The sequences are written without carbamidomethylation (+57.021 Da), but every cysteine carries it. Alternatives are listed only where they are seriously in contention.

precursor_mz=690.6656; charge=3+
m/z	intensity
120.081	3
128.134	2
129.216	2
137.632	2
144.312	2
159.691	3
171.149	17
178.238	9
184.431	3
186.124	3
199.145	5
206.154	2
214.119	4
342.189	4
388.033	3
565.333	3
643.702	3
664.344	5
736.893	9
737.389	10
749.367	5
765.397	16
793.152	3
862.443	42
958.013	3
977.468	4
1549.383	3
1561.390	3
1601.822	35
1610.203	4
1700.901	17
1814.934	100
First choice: MPIWMYGTLDPTEVNFR
Probability correct: 90%
Mods: none | Calculated mass: 2068.9751 Da | Explained intensity: 22% | Bonds covered: 5 of 16 | Protein's organism: Trichoplusia ni | Observed mass: 2068.975 Da | Order taken from the database: M1-I3, W4-L9, E13-R17
Matched peaks:
120.081	3	imm F
128.134	2	?
129.216	2	?
137.632	2	?
144.312	2	?
159.691	3	?
171.149	17	?
178.238	9	?
184.431	3	?
186.124	3	?
199.145	5	?
206.154	2	?
214.119	4	?
342.189	4	b3
388.033	3	?
565.333	3	?
643.702	3	?
664.344	5	y5
736.893	9	?
737.389	10	?
749.367	5	?
765.397	16	y6
793.152	3	?
862.443	42	y7
958.013	3	?
977.468	4	y8
1549.383	3	?
1561.390	3	?
1601.822	35	?
1610.203	4	?
1700.901	17	?
1814.934	100	?

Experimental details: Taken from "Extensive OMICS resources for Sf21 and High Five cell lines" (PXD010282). Species listed for the study: Spodoptera frugiperda and Trichoplusia ni. The protein sample was treated with trypsin for digestion. Peaks come from MaxQuant's processed lists, in which most multiply charged fragments are given as 1+.